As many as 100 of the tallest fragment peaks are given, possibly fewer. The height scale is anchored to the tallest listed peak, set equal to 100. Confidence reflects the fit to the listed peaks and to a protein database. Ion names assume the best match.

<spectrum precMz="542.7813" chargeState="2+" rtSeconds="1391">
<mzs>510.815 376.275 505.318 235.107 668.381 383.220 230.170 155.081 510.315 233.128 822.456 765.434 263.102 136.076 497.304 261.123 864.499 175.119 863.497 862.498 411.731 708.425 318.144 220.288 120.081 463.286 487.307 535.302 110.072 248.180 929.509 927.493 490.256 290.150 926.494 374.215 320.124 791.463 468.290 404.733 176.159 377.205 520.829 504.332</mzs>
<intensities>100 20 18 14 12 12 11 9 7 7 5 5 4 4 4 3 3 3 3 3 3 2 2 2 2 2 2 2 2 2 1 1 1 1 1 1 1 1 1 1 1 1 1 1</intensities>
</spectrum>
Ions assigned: 120.081 -> F immonium, 136.076 -> Y immonium, 230.170 -> whole tag, 235.107 -> a2, 263.102 -> b2, 318.144 -> internal GPY, 320.124 -> b3, 374.215 -> y4-H2O²⁺, 376.275 -> y1, 383.220 -> y4²⁺, 411.731 -> y5²⁺, 487.307 -> y2-H2O, 505.318 -> y2, 668.381 -> y3, 765.434 -> y4, 822.456 -> y5
Call: DFGPYEK[TMT6plex] [99%]
Modified residues: a TMT 6/10/11-plex tag on K7
Calculated mass: 1083.5440 Da
Backbone bonds with an ion: 5 of 6
Protein: Carbohydrate kinase family protein (DQK91_09390, A0A6P1ZHZ5)
Protein positions: 73-79
Measured neutral mass: 1083.548 Da

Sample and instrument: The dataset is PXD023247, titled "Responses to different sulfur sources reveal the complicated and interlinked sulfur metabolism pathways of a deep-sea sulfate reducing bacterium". Species sampled: Oceanidesulfovibrio marinus. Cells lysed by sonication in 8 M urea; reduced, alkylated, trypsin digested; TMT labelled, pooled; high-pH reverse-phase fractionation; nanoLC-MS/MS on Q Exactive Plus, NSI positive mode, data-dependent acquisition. Recorded for this sample: run type: fraction series; strain: CS1; material: cells. Proteolysis: trypsin. Instrument used: Q Exactive Plus. Fragmentation used: HCD.